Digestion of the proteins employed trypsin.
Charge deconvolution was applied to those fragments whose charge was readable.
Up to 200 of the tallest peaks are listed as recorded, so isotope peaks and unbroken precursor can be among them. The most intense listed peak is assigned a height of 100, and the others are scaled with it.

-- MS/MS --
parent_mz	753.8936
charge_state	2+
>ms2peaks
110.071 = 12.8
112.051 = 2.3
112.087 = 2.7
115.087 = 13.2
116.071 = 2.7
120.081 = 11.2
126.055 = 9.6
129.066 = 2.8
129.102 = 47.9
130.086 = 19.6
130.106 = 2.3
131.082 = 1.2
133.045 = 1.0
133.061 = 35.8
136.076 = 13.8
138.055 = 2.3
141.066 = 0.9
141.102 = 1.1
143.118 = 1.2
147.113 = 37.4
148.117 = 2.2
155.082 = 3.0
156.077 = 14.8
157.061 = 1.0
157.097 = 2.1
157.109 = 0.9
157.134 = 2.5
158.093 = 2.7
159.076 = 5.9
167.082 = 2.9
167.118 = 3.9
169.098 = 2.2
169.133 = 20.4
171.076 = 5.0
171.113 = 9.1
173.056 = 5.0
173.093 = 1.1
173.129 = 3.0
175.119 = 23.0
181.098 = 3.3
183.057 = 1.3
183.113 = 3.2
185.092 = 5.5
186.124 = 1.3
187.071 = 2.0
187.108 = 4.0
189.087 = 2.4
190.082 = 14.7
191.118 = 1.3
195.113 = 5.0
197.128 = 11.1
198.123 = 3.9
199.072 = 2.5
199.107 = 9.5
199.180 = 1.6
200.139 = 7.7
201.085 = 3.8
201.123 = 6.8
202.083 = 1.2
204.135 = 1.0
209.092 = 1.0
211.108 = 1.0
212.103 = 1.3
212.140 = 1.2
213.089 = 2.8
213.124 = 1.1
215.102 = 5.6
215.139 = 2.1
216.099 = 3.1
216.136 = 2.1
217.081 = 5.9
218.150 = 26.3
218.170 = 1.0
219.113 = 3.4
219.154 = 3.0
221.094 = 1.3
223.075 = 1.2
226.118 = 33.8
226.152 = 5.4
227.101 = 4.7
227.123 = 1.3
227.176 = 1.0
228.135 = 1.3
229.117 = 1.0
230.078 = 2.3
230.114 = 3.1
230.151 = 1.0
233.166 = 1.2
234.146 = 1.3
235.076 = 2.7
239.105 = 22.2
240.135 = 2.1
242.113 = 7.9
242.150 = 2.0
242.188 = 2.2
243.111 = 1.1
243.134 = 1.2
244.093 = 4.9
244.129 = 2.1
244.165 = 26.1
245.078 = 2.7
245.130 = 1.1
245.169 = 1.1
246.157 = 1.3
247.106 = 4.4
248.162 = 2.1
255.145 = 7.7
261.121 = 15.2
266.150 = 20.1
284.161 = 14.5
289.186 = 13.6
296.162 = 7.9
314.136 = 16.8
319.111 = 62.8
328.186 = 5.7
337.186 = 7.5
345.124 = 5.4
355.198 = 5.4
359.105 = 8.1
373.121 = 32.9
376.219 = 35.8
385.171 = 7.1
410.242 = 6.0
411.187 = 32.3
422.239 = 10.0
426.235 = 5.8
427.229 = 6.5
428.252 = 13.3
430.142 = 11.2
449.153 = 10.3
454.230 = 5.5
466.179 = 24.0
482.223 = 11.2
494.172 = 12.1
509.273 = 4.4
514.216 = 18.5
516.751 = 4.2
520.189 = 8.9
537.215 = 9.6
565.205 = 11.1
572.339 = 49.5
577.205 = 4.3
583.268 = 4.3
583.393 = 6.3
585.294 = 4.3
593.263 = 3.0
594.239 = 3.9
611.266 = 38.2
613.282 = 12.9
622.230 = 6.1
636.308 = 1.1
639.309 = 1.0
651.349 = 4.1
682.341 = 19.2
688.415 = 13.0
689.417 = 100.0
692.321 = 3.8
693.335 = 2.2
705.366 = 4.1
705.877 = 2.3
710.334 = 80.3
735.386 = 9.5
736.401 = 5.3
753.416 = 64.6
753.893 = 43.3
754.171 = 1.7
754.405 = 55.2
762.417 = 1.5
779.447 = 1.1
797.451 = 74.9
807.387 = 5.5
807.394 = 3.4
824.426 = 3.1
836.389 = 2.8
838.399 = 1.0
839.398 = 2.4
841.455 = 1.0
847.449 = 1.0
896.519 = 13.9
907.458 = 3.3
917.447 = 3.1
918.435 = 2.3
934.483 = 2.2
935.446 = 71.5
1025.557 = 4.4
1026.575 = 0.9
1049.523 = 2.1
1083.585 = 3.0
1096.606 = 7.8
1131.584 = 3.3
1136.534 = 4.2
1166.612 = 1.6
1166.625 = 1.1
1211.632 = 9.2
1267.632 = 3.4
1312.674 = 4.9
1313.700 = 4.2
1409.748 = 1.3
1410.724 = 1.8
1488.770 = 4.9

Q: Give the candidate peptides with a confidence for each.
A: PPTDAEVPQPVSAAK
Estimated confidence: 0.99

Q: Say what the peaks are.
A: y1-H2O at 129.10, y1-NH3 at 130.09, y1-H2O isotope at 130.11, y1 at 147.11, y1 isotope at 148.12, a2 at 167.12, b2 at 195.11, y2-H2O at 200.14, y2-NH3 at 201.12, SAA-H2O internal at 212.10, y2 at 218.15, y2 isotope at 219.15, SAA internal at 230.11, PVS-H2O internal at 266.15, PVS internal at 284.16, y3 at 289.19, b3 at 296.16, PTD internal at 314.14, PVSA internal at 355.20, y4 at 376.22, PTDA internal at 385.17, b4 at 411.19, VPQP internal at 422.24, PVSAA internal at 426.24, a5 at 454.23, b5 at 482.22, PQPVS internal at 509.27, PTDAE internal at 514.22, y6 at 572.34, a6 at 583.27, b6 at 611.27, PTDAEV internal at 613.28, a7 at 682.34, b7-H2O at 692.32, y14^2+ at 705.37, b7 at 710.33, parent^2+ at 753.89, y8-H2O at 779.45, y8 at 797.45, b8 at 807.39, y9 at 896.52, b9 at 935.45, y10 at 1025.56, y11 at 1096.61, y12 at 1211.63, y13 at 1312.67

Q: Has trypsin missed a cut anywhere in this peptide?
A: Missed sites: 0.

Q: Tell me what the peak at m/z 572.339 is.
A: m/z 572.339 is due to y6, that is, the last 6 residues (PVSAAK), charge 1+.

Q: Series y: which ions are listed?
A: y1, y2, y3, y4, y6, y8, y9, y10, y11, y12, y13 and y14.